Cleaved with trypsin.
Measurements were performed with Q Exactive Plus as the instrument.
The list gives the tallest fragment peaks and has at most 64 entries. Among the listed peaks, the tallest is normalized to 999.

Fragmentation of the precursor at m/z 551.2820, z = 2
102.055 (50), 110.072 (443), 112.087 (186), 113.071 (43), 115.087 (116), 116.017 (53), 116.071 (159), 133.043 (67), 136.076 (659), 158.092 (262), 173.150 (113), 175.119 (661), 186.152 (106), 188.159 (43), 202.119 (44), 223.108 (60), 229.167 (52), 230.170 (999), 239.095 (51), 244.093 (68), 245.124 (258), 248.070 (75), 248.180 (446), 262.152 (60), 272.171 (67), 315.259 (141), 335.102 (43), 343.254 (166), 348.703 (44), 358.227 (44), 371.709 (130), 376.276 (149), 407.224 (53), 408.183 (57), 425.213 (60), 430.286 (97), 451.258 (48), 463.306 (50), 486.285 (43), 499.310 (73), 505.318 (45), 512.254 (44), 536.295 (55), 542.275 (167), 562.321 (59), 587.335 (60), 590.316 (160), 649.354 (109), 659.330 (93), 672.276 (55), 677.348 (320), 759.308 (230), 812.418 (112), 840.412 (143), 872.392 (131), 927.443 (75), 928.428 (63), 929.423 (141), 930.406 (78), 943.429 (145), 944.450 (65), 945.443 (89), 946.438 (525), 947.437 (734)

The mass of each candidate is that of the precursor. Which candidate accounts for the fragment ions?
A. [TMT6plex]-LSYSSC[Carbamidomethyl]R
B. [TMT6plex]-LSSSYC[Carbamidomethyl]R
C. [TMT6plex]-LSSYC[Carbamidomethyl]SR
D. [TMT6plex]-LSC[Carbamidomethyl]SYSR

Answer: D
The b and y ions that match come to 6 for A, 6 for B, 8 for C and 11 for D.

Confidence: 0.99
Annotation: 112.087 (imm(R-NH3)) | 133.043 (imm(C(cam))) | 136.076 (imm(Y)) | 158.092 (y1-NH3) | 175.119 (y1) | 230.170 (tag ion) | 245.124 (y2-NH3) | 262.152 (y2) | 315.259 (a1) | 335.102 (SC[Carbamidomethyl]S internal) | 343.254 (b1) | 408.183 (y3-NH3) | 425.213 (y3) | 430.286 (b2) | 542.275 (precursor-H2O^2) | 562.321 (a3) | 590.316 (b3) | 649.354 (a4) | 672.276 (y5) | 677.348 (b4) | 759.308 (y6) | 812.418 (a5) | 840.412 (b5) | 927.443 (b6)